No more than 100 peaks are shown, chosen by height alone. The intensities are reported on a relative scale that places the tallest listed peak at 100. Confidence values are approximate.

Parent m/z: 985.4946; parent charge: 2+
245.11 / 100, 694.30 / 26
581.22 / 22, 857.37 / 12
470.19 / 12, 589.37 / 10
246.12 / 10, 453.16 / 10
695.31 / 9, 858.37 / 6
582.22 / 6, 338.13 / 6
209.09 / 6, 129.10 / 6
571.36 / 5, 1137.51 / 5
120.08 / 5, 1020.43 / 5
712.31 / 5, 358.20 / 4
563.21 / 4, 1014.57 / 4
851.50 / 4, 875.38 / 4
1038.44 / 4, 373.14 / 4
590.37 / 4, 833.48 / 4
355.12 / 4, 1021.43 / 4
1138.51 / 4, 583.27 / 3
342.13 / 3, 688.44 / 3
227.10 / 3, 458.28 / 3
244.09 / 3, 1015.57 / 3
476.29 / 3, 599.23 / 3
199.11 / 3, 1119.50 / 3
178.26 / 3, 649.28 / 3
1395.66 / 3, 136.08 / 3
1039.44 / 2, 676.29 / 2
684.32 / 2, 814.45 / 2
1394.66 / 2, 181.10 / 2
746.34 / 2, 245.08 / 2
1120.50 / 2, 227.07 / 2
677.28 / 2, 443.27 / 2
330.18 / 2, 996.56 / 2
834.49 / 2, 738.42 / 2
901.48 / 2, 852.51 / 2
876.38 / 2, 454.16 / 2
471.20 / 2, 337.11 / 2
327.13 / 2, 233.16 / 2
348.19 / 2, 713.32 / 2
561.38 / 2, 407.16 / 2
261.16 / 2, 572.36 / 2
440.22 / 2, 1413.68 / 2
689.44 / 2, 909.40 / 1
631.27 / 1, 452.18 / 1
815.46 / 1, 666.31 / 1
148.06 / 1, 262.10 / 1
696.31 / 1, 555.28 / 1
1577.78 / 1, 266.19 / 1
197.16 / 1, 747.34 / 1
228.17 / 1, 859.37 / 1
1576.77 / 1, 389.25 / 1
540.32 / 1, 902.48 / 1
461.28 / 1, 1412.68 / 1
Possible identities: {"EPEDQLYYVKFLSLPE": "99%"}
PTMs: none | Calculated monoisotopic mass: 1968.9721 Da | Error: +1.3 ppm | Matched intensity: 78% | Cleavages seen: 10 of 15 | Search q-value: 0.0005 | Protein match: Probable serine carboxypeptidase CPVL (CPVL, Q9H3G5) | Location: 322-337 | Species: Homo sapiens
Assigned peaks:
  120.08 Imm-F
  136.08 Imm-Y
  148.06 y1
  199.11 a2
  209.09 b2-H2O
  227.07 int(ED-H2O)
  227.10 b2
  228.17 int(VK)
  233.16 int(FL-CO)
  244.09 int(DQ)
  245.08 int(ED)
  245.11 y2
  246.12 y2 M+1
  261.16 int(FL)
  327.13 int(YY)
  330.18 int(FLS-H2O)
  338.13 b3-H2O
  342.13 int(PED)
  348.19 int(FLS)
  355.12 int(EDQ-H2O)
  358.20 y3
  373.14 int(EDQ)
  389.25 int(KFL)
  440.22 int(LYY)
  453.16 b4-H2O
  454.16 b4-H2O M+1
  461.28 int(FLSL)
  470.19 int(PEDQ)
  471.20 int(PEDQ) M+1
  476.29 int(KFLS)
  581.22 b5-H2O
  582.22 b5-H2O M+1
  583.27 int(PEDQL)
  599.23 b5
  684.32 a6
  694.30 b6-H2O
  695.31 b6-H2O M+1
  696.31 b6-H2O M+2
  712.31 b6
  713.32 b6 M+1
  746.34 int(PEDQLY)
  747.34 int(PEDQLY) M+1
  833.48 y7
  834.49 y7 M+1
  857.37 b7-H2O
  858.37 b7-H2O M+1
  859.37 b7-H2O M+2
  875.38 b7
  876.38 b7 M+1
  1020.43 b8-H2O
  1021.43 b8-H2O M+1
  1038.44 b8
  1039.44 b8 M+1
  1119.50 b9-H2O
  1120.50 b9-H2O M+1
  1137.51 b9
  1138.51 b9 M+1
  1394.66 b11-H2O
  1395.66 b11-H2O M+1
  1412.68 b11
  1413.68 b11 M+1

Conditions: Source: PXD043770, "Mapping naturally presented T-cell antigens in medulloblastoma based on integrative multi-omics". The sample under study is from Homo sapiens. Recorded for this sample: material: brain tumor tissue; clinical group: medulloblastoma; extract: HLA class II immunoprecipitation (Tü39 and L243). No protease was added before measurement. MS instrument: Orbitrap Fusion Lumos | fragmentation: HCD.